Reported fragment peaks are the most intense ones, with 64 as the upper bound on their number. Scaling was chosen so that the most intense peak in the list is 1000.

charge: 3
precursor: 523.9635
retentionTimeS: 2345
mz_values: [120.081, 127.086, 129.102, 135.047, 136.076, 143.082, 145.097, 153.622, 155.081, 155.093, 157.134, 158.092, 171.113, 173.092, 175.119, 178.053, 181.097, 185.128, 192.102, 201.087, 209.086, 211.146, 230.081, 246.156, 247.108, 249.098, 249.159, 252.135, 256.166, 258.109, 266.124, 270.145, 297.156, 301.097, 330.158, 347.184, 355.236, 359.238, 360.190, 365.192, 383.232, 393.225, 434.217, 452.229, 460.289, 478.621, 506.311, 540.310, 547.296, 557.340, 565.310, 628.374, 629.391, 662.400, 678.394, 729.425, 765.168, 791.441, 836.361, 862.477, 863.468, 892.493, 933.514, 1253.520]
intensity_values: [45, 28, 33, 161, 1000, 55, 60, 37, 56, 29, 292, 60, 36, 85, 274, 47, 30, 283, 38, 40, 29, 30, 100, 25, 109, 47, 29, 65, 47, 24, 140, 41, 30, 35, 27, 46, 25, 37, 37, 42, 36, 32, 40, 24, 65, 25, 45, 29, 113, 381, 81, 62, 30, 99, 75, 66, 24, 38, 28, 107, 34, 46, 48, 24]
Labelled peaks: 136.076 [imm(Y)]; 145.097 [TA-CO internal]; 155.081 [TA-H2O internal]; 157.134 [AI-CO internal]; 158.092 [y1-NH3]; 173.092 [TA internal]; 175.119 [y1]; 185.128 [AI internal]; 249.098 [b2-NH3]; 252.135 [TAP-H2O internal]; 266.124 [b2]; 270.145 [TAP internal]; 347.184 [b3-H2O]; 359.238 [y3]; 365.192 [b3]; 383.232 [PTAI internal]; 434.217 [b4-H2O]; 452.229 [b4]; 460.289 [y4]; 540.310 [y5-NH3]; 547.296 [b5-H2O]; 557.340 [y5]; 565.310 [b5]; 628.374 [y6]; 678.394 [b6]; 729.425 [y7]; 892.493 [y8]
Peptide candidates:
  HQVSILYTAPTAIR (99%)
Monoisotopic mass: 1568.8675 Da
Precursor mass error: +0.8 ppm
Explained intensity: 68%
Cleavages seen: 11 of 13
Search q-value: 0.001
Source protein: Acetyl-coenzyme A synthetase (acs, A0AAW7I4T9)
Location: 348-361
Observed mass: 1568.869 Da

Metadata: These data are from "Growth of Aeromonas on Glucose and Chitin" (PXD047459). Organisms in this study: Aeromonas bestiarum and Aeromonas rivuli. The sample: strain: DSM 13956; material: culture supernatant (secretome); medium: M9 minimal medium with amorphous chitin 0.5 g/L. enzyme=trypsin. Mass spectrometer Q Exactive HF, fragmentation HCD.